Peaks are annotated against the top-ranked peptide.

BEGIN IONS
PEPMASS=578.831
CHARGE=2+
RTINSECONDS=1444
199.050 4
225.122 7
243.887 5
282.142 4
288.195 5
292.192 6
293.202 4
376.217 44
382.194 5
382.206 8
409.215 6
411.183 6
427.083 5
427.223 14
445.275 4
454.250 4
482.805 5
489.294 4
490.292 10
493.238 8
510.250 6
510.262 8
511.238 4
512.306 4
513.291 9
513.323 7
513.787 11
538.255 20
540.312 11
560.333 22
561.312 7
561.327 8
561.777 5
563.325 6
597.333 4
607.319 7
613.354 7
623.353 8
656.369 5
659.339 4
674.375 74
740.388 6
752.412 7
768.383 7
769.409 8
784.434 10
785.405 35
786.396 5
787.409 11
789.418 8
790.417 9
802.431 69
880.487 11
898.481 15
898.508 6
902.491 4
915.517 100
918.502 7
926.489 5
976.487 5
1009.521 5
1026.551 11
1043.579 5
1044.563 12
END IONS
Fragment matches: 376.217 -> y3, 489.294 -> y4, 560.333 -> y5, 674.375 -> y6, 802.431 -> y7, 915.517 -> y8, 1043.579 -> y9, 597.333 -> b5, 656.369 -> y6-H2O, 784.434 -> y7-H2O, 785.405 -> y7-NH3, 898.508 -> y8-NH3, 1026.551 -> y9-NH3, 513.291 -> y9-H2O++, 513.787 -> y9-NH3++, 225.122 -> b2-NH3, 427.223 -> int(LQNA)
Sequences that fit:
- LQLQNALTQK (almost certain)
Mods: none | Cleavages seen: 7 of 9 | Observed mass: 1155.647 Da

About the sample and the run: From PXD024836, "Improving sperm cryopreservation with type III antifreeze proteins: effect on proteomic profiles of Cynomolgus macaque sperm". Experimental condition: organism: Macaca fascicularis; material: sperm. Proteolysis was carried out with trypsin. Acquired on timsTOF Pro.